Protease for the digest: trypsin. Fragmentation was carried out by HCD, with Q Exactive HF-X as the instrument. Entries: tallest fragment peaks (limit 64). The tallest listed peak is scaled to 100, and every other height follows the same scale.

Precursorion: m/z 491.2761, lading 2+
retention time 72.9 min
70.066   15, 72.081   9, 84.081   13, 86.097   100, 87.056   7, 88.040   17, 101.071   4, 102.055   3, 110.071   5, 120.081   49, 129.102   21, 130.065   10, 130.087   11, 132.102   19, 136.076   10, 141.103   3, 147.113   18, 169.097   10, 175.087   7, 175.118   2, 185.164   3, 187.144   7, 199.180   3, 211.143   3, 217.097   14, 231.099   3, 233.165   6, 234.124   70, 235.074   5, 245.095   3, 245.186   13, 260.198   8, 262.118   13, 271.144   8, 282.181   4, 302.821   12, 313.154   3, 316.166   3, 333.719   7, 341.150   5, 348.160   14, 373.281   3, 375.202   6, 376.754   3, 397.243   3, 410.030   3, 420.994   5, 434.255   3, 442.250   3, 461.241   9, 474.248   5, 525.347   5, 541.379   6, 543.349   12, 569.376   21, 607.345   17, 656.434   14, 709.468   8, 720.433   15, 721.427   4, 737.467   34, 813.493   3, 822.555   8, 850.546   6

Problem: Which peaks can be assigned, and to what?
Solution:
  147.113 y(1) +K
  260.198 y(2) +I
  373.281 y(3) +L
  607.345 y(5) +SM(ox)
  720.433 y(6) +L
  434.255 y(7)(2+) +F
  262.118 b(2) +NF
  375.202 b(3) +L
  129.102 y(1)-18
  130.087 y(1)-17
  543.349 y(5)-64
  656.434 y(6)-64
  245.095 b(2)-17
  87.056 a(1)
  234.124 a(2)
  235.074 SM(ox) internal
  348.160 LSM(ox) internal
  461.241 LSM(ox)L internal
  84.081 immonium K-17
  86.097 immonium L/I
  120.081 immonium F

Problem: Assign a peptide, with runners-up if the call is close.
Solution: NFLSM(ox)LIK
How sure: 99%

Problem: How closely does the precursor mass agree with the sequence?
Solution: Compared with the calculated m/z (491.2755), the error amounts to +1.2 ppm.

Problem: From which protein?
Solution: Transcription initiation factor TFIID subunit 4B (Taf4b, G5E8Z2), residues 263 to 270.

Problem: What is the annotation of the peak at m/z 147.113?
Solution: The peak at m/z 147.113 belongs to y(1), i.e. the last residue (K), charge 1+.